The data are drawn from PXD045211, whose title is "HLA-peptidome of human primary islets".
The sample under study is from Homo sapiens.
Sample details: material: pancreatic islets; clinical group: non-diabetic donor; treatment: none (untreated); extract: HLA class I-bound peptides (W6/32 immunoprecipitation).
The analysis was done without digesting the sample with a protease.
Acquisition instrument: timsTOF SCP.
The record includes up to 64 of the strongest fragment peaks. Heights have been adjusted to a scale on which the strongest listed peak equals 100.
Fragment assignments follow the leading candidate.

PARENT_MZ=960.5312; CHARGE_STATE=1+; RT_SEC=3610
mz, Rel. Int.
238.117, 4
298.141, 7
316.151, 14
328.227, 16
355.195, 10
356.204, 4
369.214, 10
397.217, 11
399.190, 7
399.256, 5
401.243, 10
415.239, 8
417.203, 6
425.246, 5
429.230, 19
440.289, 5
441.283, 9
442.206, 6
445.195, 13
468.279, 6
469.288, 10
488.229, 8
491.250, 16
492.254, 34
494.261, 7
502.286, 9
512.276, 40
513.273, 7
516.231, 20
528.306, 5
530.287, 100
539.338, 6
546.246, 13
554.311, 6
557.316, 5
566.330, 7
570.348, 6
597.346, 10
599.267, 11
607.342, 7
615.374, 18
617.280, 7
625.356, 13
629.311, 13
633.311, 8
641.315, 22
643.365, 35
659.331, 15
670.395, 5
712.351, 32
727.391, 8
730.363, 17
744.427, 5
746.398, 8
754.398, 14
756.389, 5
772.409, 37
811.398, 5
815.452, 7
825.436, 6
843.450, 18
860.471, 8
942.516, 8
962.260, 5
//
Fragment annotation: 316.151 = b3 | 417.203 = b4 | 530.287 = b5 | 643.365 = b6 | 772.409 = b7 | 843.450 = b8 | 399.190 = b4-H2O | 512.276 = b5-H2O | 625.356 = b6-H2O | 754.398 = b7-H2O | 825.436 = b8-H2O | 502.286 = a5 | 615.374 = a6 | 744.427 = a7 | 815.452 = a8 | 942.516 = precursor-H2O | 328.227 = int(TLL) | 513.273 = b5-H2O isotope
Rank 1: SLDTLLEAV
Match confidence: 70%
Could also be: TLISDIEAV - 20%